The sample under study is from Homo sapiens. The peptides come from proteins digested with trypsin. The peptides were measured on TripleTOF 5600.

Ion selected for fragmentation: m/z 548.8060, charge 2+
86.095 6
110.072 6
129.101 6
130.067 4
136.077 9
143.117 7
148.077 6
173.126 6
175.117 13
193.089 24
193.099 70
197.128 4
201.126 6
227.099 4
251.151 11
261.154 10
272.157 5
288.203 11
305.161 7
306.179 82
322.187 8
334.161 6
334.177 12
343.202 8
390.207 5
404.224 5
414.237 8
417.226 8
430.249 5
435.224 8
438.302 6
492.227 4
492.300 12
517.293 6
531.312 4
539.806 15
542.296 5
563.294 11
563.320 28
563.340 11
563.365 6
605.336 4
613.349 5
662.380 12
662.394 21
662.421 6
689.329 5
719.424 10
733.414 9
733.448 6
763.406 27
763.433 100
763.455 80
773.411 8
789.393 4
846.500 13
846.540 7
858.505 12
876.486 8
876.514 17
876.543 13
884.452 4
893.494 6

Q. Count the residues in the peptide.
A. 9 residues.

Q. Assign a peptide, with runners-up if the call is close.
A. GYLLFLTNR
Probability correct: 90%

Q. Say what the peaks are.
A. 86.10 imm. L/I, 136.08 imm. Y, 175.12 y1, 193.10 a2, 306.18 a3, 334.18 b3, 390.21 y3, 430.25 y7-NH3^2+, 539.81 parent-H2O^2+, 763.46 y6, 858.51 y7-H2O, 876.54 y7

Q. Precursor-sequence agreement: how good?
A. From the calculated m/z, 548.8111, an error of -9.3 ppm follows.

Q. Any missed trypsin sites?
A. No missed cleavages.

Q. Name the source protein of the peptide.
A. Putative signal peptidase complex catalytic subunit SEC11B (SEC11B, P0C7V7), residues 51 to 59.

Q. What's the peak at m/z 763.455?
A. The peak at m/z 763.455 belongs to y6, i.e. the last 6 residues (LFLTNR), charge 1+.